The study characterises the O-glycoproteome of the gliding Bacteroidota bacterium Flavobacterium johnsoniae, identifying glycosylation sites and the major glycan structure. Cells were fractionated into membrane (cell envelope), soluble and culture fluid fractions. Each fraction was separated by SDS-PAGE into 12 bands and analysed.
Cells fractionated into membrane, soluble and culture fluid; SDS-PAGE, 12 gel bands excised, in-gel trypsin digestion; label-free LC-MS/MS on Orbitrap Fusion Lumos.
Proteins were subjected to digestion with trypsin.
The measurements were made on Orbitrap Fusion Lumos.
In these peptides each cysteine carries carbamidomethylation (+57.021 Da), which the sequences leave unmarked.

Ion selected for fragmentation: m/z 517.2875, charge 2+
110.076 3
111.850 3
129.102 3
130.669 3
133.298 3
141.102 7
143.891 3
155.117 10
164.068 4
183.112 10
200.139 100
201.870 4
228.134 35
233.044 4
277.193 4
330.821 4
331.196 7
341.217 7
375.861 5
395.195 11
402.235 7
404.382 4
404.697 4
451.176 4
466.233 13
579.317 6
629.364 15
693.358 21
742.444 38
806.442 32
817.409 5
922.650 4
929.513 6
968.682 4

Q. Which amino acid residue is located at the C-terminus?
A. K (lysine).

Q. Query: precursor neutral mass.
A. 1032.560 Da, from (m/z − 1.00728) × 2.

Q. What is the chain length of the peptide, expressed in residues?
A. Residue count: 9.

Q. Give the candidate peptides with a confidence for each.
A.
1. NIINLAM(+15.99)TK (prob. 0.99)

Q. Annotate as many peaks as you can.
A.
mz,ion
129.10,y1-H2O
200.14,a2
228.13,b2
331.20,y3-CH4SO
341.22,b3
395.20,y3
402.24,y4-CH4SO
466.23,y4
579.32,y5
629.36,y6-CH4SO
693.36,y6
742.44,y7-CH4SO
806.44,y7

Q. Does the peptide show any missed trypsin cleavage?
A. Missed cleavages: none.

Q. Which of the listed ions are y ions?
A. y3, y4, y5, y6 and y7.